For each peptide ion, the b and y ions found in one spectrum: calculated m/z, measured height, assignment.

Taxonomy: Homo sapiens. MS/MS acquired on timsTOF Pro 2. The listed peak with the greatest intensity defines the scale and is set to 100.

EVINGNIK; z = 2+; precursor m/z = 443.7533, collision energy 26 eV
431.261: 41 y(4)
545.304: 56 y(5)
658.388: 100 y(6)
740.394: 44 b(7)
757.457: 44 y(7)

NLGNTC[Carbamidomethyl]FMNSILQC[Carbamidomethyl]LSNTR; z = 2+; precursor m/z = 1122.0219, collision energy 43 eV
477.242: 98 y(4)
500.246: 82 b(5)
590.326: 100 y(5)
660.277: 70 b(6)
750.356: 80 y(6)
878.415: 60 y(7)
938.386: 77 b(8)
991.499: 67 y(8)
1191.615: 47 y(10)

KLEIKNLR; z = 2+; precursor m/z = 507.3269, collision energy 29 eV
288.203: 34 y(2)
484.313: 45 b(4)
530.341: 45 y(4)
643.425: 72 y(5)
726.451: 24 b(6)
772.468: 95 y(6)
885.552: 100 y(7)

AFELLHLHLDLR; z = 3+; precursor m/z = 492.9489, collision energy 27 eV
288.203: 63 y(2)
327.190: 5 y(5) 2+
348.155: 48 b(3)
403.230: 56 y(3)
452.262: 72 y(7) 2+
481.266: 54 b(8) 2+
516.314: 100 y(4)
565.346: 42 y(9) 2+
629.867: 78 y(10) 2+
653.373: 50 y(5)
703.401: 51 y(11) 2+
766.457: 35 y(6)
903.516: 79 y(7)
1016.600: 22 y(8)